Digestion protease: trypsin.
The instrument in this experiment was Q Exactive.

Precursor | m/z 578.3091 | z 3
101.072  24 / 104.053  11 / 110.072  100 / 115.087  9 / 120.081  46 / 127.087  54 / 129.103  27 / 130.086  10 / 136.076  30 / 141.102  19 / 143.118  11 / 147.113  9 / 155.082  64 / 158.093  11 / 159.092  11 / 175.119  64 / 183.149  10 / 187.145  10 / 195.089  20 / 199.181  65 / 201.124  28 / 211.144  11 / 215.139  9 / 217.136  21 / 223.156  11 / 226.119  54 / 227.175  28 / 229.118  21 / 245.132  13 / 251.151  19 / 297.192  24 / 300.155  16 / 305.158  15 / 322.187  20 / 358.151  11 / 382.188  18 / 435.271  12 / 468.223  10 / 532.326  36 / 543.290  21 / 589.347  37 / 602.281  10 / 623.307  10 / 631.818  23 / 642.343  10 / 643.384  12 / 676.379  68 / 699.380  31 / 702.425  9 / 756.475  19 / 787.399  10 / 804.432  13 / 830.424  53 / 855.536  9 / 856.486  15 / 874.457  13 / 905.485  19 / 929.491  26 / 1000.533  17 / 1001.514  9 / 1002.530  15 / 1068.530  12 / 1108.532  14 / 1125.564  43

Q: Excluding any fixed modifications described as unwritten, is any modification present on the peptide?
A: No, none.

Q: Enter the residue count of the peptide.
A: The peptide is 15 residues long.

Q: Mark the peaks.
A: y1 +R at 175.119, y2 +F at 322.187, y3 +L at 435.271, y4 +P at 532.326, y5 +G at 589.347, y6 +S at 676.379, y7 +Q at 804.432, y8 +T at 905.485, y10 +GY at 1125.564, y11^2 +H at 631.818, b2 +IL at 227.175, b8 at 929.491, y1-NH3 at 158.093, y2-NH3 at 305.158, y10-NH3 at 1108.532, y11-NH3^2 at 623.307, a2 at 199.181, int(GP-CO) at 127.087, int(GP) at 155.082, int(PL-CO) at 183.149, int(HG) at 195.089, int(PL) at 211.144, int(LM-CO) at 217.136, int(LH-CO) at 223.156, int(LM) at 245.132, int(LH) at 251.151, int(HGY) at 358.151, int(MLH) at 382.188, Q immonium at 101.072, M immonium at 104.053, H immonium at 110.072, F immonium at 120.081, Y immonium at 136.076

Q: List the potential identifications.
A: ILMLHGYTQSGPLFR, very high, 99%